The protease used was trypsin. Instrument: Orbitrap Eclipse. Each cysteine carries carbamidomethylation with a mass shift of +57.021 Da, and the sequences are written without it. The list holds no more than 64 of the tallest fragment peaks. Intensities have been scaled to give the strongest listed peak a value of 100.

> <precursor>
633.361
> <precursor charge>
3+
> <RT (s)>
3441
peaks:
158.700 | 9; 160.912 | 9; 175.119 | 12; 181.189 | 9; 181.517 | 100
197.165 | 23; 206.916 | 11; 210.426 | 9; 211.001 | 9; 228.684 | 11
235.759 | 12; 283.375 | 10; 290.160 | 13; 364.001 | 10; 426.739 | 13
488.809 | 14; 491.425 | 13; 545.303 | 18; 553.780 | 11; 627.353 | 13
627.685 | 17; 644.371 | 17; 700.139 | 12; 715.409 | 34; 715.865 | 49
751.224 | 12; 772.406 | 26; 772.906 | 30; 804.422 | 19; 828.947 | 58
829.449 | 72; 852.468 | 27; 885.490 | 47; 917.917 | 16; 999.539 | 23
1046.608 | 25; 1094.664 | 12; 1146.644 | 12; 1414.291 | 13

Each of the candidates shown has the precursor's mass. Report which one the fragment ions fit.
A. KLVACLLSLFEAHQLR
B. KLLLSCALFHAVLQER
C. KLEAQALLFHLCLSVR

The answer is B. Series b and y, matched ions: 3 for A, 11 for B and 3 for C.

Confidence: 99%
Annotated peaks: 175.119 -> y1, 545.303 -> y4, 644.371 -> y5, 852.468 -> y7, 426.739 -> y7^2, 999.539 -> y8, 715.865 -> y12^2, 772.406 -> y13^2, 828.947 -> y14^2, 885.490 -> y15^2, 1046.608 -> b9, 627.353 -> parent-18^3, 627.685 -> parent-17^3, 772.906 -> y13^2+i, 829.449 -> y14^2+i